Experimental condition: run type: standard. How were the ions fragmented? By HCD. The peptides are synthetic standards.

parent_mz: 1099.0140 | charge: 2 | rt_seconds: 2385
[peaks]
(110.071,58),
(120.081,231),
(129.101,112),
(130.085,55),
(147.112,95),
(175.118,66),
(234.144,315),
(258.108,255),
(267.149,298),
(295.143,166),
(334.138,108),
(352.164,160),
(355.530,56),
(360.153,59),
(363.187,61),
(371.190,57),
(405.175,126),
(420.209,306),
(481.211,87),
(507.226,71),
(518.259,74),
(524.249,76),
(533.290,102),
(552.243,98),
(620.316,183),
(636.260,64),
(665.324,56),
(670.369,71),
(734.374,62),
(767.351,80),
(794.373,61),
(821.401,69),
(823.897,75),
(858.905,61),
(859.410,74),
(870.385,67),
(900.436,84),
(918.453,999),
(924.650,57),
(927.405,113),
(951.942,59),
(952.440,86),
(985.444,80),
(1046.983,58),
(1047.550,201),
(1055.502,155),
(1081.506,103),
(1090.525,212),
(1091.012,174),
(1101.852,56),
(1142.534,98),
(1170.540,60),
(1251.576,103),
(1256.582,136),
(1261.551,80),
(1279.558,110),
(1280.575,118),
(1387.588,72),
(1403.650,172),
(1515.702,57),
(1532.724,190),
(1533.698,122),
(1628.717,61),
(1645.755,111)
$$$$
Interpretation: FFGEALEFNSHPSNSIGESK, near certain
Modified residues: none
Chemical formula: C98H141N25O33
Calculated monoisotopic mass: 2196.0124 Da
Explained intensity: 72%
Bond coverage: 18 of 19
Residues the ladder does not order: none
Labelled peaks: 147.11 [y1]; 234.14 [y2]; 363.19 [y3]; 420.21 [y4]; 533.29 [y5]; 620.32 [y6]; 734.37 [y7]; 821.40 [y8]; 918.45 [y9]; 1256.58 [y12]; 1403.65 [y13]; 1532.72 [y14]; 1645.76 [y15]; 858.91 [y16++]; 951.94 [y18++]; 295.14 [b2]; 352.16 [b3]; 481.21 [b4]; 552.24 [b5]; 665.32 [b6]; 794.37 [b7]; 1055.50 [b9]; 1142.53 [b10]; 1279.56 [b11]; 129.10 [y1-H2O]; 130.09 [y1-NH3]; 900.44 [y9-H2O]; 1261.55 [b11-H2O]; 267.15 [a2]; 524.25 [a5]; 1251.58 [a11]; 258.11 [internal-GEA]; 334.14 [internal-FGE]; 371.19 [internal-GEAL]; 405.18 [internal-FGEA]; 110.07 [imm. H]; 120.08 [imm. F]; 859.41 [y16++ iso1]; 952.44 [y18++ iso1]